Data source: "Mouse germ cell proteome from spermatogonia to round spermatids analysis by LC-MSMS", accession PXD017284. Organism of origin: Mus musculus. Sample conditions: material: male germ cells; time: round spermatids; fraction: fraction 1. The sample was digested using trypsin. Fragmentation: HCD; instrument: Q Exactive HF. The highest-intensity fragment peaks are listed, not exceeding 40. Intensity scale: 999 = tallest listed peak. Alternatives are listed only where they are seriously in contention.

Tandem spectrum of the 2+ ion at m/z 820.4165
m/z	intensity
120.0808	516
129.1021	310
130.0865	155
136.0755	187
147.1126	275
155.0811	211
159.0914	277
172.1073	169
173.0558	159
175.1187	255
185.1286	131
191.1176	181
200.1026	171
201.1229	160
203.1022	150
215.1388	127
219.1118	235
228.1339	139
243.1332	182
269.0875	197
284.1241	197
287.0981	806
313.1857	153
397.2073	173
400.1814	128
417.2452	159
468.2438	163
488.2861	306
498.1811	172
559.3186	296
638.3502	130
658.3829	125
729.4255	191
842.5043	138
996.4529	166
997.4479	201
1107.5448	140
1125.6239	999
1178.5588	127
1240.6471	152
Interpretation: DGNLDPGELAVAAAAQK [near certain]
Modified residues: none
Molecular formula: C69H114N20O26
Calculated mass: 1638.8213 Da
Matched intensity: 70%
Bond coverage: 11 of 16
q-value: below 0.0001
Taxon: Mus musculus
Precursor neutral mass: 1638.818 Da
Matched peaks:
ion	m/z
y1	147.11
y4	417.25
y5	488.29
y6	559.32
y7	658.38
y8	729.43
y9	842.50
y12	1125.62
y13	1240.65
b2	173.06
b3	287.10
b4	400.18
y1-18	129.10
y1-17	130.09
b3-18	269.09
b5-17	498.18
PG internal	155.08
AQ-28 internal	172.11
LA internal	185.13
AQ internal	200.10
EL-28 internal	215.14
NL internal	228.13
EL internal	243.13
PGE internal	284.12
AVAA internal	313.19
PGEL internal	397.21
PGELA internal	468.24